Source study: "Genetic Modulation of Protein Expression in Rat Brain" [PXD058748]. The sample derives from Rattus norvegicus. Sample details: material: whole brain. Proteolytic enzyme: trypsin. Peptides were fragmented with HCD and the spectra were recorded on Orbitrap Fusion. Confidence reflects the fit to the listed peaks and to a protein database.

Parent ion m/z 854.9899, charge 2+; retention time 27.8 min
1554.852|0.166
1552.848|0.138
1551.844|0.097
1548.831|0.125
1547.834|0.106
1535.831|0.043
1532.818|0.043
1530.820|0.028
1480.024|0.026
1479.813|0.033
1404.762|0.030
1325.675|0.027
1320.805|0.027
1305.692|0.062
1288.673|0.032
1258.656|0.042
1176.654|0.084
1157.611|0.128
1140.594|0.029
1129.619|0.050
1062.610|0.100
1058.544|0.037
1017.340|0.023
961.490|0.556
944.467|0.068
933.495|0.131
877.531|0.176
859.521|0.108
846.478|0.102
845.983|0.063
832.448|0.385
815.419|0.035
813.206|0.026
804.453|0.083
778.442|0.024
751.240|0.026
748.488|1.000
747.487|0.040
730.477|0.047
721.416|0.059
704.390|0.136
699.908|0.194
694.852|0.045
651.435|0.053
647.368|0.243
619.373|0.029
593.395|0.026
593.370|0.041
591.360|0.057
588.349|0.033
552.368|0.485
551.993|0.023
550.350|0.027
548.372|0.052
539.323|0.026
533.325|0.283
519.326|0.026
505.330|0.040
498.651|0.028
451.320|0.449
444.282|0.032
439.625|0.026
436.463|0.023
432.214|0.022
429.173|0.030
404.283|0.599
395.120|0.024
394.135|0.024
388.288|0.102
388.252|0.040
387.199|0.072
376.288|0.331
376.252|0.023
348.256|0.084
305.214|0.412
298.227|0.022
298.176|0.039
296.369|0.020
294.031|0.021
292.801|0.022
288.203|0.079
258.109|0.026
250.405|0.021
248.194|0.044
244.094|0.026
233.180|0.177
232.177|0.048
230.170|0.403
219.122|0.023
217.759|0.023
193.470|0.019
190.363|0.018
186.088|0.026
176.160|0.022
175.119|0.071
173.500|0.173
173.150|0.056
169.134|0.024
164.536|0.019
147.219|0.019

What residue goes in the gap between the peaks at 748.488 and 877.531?
The step is 129.043; glutamate (E) has residue mass 129.043 and matches it.

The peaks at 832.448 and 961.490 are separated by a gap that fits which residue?
Gap 129.042: glutamate (E), residue mass 129.043.

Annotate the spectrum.
186.088 (int. GQ) | 244.094 (int. EN) | 258.109 (int. QE) | 298.176 (int. PVT) | 305.214 (whole tag) | 376.288 (a1) | 404.283 (b1) | 429.173 (int. ENGQ) | 451.320 (y1) | 505.330 (a2) | 533.325 (b2) | 552.368 (y2) | 619.373 (a3) | 647.368 (b3) | 651.435 (y3) | 704.390 (b4) | 730.477 (y4-H2O) | 748.488 (y4) | 804.453 (a5) | 815.419 (b5-NH3) | 832.448 (b5) | 845.983 (p-H2O++) | 846.478 (p-NH3++) | 859.521 (y5-H2O) | 877.531 (y5) | 933.495 (a6) | 944.467 (b6-NH3) | 961.490 (b6) | 1058.544 (b7) | 1062.610 (y7) | 1129.619 (a8) | 1140.594 (b8-NH3) | 1157.611 (b8) | 1176.654 (y8) | 1258.656 (b9) | 1288.673 (y9-NH3) | 1305.692 (y9)

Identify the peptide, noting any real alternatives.
[TMTpro]-VENGQEPVTK[TMTpro] [very high]

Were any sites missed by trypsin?
None.

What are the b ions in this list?
b1, b2, b3, b4, b5, b6, b7, b8 and b9.

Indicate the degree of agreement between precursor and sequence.
m/z calculated: 854.9899. Resulting error: 0.0 ppm.

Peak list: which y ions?
y1, y2, y3, y4, y5, y7, y8 and y9.